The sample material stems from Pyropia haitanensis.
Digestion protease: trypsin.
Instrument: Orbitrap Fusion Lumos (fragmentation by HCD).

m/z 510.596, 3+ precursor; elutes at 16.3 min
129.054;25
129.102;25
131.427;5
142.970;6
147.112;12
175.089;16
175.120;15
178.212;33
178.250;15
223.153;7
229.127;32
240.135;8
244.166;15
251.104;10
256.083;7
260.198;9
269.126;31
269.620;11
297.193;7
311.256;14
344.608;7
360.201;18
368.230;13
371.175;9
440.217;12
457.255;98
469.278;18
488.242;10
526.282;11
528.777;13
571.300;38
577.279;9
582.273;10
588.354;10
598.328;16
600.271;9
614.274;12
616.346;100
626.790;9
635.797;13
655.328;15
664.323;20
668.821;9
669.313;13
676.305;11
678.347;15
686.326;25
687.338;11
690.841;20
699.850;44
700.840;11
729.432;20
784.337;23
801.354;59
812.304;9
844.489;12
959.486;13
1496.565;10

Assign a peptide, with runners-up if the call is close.
KPAATFIDDNPNAR
Assignment confidence: 99%

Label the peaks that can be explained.
y1 (175.120); y4(2+) (229.127); internal PAA (240.135); b3 (297.193); y3 (360.201); b4 (368.230); y4 (457.255); b5 (469.278); y5 (571.300); b11-17(2+) (577.279); a6 (588.354); b6-18 (598.328); b6 (616.346); y6 (686.326); b7 (729.432); y7-17 (784.337); y7 (801.354); b9 (959.486)